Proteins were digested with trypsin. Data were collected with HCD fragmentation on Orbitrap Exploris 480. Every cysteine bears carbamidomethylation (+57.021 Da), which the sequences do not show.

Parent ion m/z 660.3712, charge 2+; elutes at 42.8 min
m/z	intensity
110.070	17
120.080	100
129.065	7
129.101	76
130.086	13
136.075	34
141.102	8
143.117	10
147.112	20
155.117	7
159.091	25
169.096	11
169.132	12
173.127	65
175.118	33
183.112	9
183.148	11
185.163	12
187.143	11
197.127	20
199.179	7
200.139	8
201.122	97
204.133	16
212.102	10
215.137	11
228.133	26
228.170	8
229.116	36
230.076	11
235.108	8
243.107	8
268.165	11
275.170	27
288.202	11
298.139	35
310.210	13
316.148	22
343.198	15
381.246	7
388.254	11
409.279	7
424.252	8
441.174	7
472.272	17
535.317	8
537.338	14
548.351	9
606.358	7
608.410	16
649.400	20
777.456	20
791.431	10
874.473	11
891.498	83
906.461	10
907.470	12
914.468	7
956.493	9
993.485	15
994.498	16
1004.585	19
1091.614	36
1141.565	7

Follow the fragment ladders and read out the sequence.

Precursor m/z 660.3712, charge 2+, neutral mass 1318.728 Da.

Beginning at water plus a proton (19.018), read the y ions from the C-terminus:
y1 175.118: +156.100 = R
y2 288.202: +113.084 = L/I
y4 548.351: +260.149 = a gap (could be F + L/I, in either order)
y5 649.400: +101.049 = T
y6 777.456: +128.056 = Q
y7 891.498: +114.042 = N
y8 1004.585: +113.087 = L/I
y9 1091.614: +87.029 = S
From the last y ion to the intact peptide (MH+): 228.12 = a gap (could be D + L/I, or E + V, in either order)

Reading the b ions from the N-terminus, with a proton (1.007) as the start:
b2 229.116: +228.109 = a gap (could be D + L/I, or E + V, or M + P, in either order)
b3 316.148: +87.032 = S

So far the sequence reads (228.109 Da)SLNQT(260.149 Da)LR, with masses in place of the unread parts. L stands for leucine or isoleucine, which have the same mass.

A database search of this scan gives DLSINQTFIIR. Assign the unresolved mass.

The gap of 228.109 is DL, calculated 228.111.
The gap of 260.149 is FI, calculated 260.152.
Its calculated mass is 1318.725 Da, and the precursor gives 1318.728.

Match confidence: high
Ion assignments:
175.118: y1
288.202: y2
548.351: y4
649.400: y5
777.456: y6
891.498: y7
1004.585: y8
1091.614: y9
229.116: b2
316.148: b3
874.473: y7-NH3
298.139: b3-H2O
201.122: a2
200.139: internal IN-CO
228.133: internal IN
243.107: internal NQ
120.080: imm. F